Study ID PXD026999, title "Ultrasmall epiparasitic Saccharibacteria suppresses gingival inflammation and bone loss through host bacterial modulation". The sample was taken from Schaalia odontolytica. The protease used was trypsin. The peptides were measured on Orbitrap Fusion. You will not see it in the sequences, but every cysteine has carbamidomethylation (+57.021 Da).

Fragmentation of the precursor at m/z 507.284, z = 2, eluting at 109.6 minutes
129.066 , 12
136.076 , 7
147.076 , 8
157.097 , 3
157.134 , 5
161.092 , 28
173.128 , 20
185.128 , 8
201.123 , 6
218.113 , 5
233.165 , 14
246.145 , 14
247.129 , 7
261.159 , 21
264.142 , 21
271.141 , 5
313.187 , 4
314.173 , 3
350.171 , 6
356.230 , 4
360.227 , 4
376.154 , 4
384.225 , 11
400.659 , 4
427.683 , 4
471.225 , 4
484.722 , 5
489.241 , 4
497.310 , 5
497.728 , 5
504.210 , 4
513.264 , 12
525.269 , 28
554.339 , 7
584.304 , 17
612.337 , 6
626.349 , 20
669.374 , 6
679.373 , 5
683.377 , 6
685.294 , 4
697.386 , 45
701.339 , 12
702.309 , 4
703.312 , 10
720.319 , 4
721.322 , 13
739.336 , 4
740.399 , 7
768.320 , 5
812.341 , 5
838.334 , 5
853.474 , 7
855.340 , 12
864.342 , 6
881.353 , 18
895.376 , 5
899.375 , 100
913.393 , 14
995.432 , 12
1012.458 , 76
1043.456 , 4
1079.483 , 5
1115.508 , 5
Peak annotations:
y2 +AA	161.092
y3 +G	218.113
b2 +IA	185.128
b4 +AG	313.187
b5 +A	384.225
b6 +I	497.310
b7 +E	626.349
b8 +A	697.386
b10 +VG	853.474
y7-H2O	612.337
y8-H2O	683.377
y9-H2O	740.399
b8-H2O	679.373
a2	157.134
a5	356.230
AAGA internal	271.141
AIE internal	314.173
Hits:
1) IAAGAIEAVGAA | 0.99
Modified residues: none
Formula: C44H76N12O15
Theoretical neutral mass: 1012.5553 Da
Share of listed intensity explained: 23%
Bond coverage: 8 of 11
Order taken from the database: I1-A2, A3-G4